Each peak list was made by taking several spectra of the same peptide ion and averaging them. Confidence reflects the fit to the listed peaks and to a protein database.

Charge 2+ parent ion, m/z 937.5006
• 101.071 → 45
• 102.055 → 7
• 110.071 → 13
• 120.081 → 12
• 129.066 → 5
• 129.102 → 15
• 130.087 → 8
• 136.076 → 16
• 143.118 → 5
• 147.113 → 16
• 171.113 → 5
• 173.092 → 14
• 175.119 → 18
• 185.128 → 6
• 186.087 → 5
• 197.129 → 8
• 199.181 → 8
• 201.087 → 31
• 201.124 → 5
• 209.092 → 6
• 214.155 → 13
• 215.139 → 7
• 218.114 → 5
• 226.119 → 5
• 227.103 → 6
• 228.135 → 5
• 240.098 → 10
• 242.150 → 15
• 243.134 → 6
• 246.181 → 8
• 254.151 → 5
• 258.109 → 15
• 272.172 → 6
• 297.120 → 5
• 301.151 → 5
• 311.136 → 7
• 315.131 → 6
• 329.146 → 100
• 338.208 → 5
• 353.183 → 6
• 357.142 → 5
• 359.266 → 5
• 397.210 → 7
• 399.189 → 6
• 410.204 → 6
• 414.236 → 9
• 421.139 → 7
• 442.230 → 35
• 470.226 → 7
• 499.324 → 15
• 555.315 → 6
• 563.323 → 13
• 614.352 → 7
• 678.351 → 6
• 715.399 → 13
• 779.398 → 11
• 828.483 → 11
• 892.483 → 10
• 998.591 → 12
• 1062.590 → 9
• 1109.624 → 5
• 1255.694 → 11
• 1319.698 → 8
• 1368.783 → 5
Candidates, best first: {"AEQLIEQGIITDGM(ox)IVK": "very strong, 99%"}
Matched intensity: 77% | Cleavages seen: 12 of 16 | From protein: Acetylglutamate kinase (argB, P0A6C8) | Location: 201-217 | Order taken from the database: A1-E2, E6-Q7, G8-I9, G13-M14
Fragment matches: imm Q = 101.071, imm E = 102.055, y1-H2O = 129.102, y1-NH3 = 130.087, int. GI-CO = 143.118, y1 = 147.113, int. GI = 171.113, a2 = 173.092, int. QG = 186.087, int. IT-H2O = 197.129, b2 = 201.087, int. QL-CO = 214.155, int. IT = 215.139, int. EQ-H2O = 240.098, int. QL = 242.150, int. IE = 243.134, y2 = 246.181, int. EQ = 258.109, int. EQG-H2O = 297.120, a3 = 301.151, b3-H2O = 311.136, int. EQG = 315.131, b3 = 329.146, y3 = 359.266, a4 = 414.236, int. TDGM(ox) = 421.139, b4 = 442.230, y5-CH4SO = 499.324, b5 = 555.315, y5 = 563.323, y6-CH4SO = 614.352, y6 = 678.351, y7-CH4SO = 715.399, y7 = 779.398, y8-CH4SO = 828.483, y8 = 892.483, y10-CH4SO = 998.591, y10 = 1062.590, y12-CH4SO = 1255.694, y12 = 1319.698, y13-CH4SO = 1368.783

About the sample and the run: The sample was sourced from Escherichia coli. Precursor fragmentation: HCD.